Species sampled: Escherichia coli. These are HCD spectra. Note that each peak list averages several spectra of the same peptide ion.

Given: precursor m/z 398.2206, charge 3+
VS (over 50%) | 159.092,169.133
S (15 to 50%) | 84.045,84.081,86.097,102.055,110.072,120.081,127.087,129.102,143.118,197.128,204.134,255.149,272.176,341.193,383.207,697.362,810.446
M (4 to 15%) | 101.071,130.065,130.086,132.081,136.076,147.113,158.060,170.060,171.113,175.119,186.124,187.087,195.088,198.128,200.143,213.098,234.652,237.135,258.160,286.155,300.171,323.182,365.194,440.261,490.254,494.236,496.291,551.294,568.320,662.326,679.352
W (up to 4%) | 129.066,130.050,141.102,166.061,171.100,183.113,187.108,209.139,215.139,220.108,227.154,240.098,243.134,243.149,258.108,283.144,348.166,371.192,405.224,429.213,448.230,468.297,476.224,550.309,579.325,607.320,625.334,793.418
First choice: PVWLEQVHGK
ID confidence: 0.99
Modified residues: none
Cleavages seen: 8 of 9
Protein: Purine nucleoside phosphorylase YfiH (yfiH, P33644)
Species: Escherichia coli
Order not fixed by the main ion series: P1-V2
Matched peaks: a2 (169.133) | W immonium (159.092) | L/I immonium (86.097) | H immonium (110.072) | y3 (341.193) | b2 (197.128) | E-H2O immonium (84.045) | internal WL-CO (272.176) | E immonium (102.055) | y2 (204.134) | y6 (697.362) | y7 (810.446) | b3 (383.207) | K-NH3 immonium (84.081) | y1-H2O (129.102) | Q immonium (101.071) | internal HG (195.088) | y4 (440.261) | internal VW (286.155) | internal VW-CO (258.160) | b4 (496.291) | internal VH (237.135) | y5-NH3 (551.294) | y6-H2O (679.352) | y1 (147.113) | y5 (568.320) | internal WL (300.171) | b2+i (198.128) | y3-H2O (323.182) | y1-NH3 (130.086) | y8-NH3²⁺ (490.254) | y2-H2O (186.124) | b3-H2O (365.194) | internal EQVH (494.236) | b5 (625.334) | internal LE-CO (215.139) | internal LEQ (371.192) | a4 (468.297) | y3²⁺ (171.100) | b5-H2O (607.320) | internal EQ-H2O (240.098) | internal WLE (429.213) | internal LE (243.134) | internal EQ (258.108) | internal VH-CO (209.139) | y2-NH3 (187.108) | y7-NH3 (793.418)